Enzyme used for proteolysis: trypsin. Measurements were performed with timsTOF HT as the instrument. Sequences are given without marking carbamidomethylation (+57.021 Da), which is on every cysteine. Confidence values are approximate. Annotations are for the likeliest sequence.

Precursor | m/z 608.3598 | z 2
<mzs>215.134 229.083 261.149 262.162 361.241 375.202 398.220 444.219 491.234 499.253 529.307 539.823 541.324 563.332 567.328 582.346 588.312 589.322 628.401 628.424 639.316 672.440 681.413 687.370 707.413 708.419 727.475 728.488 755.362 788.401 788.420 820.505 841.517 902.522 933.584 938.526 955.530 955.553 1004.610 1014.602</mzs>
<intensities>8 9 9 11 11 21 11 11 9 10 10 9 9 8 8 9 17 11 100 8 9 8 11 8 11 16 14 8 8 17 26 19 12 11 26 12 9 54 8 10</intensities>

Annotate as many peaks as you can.
361.241 y3; 375.202 b3; 588.312 b5; 628.401 y6; 727.475 y7; 841.517 y8; 955.553 y9

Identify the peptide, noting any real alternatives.
FINNVGPITIK
Match confidence: 99%

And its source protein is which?
DUF655 domain-containing protein (NEF87_002939, A0ABY6HVR9), residues 150 to 160.

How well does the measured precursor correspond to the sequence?
Since the calculated m/z is 608.3584, the error works out to +2.3 ppm.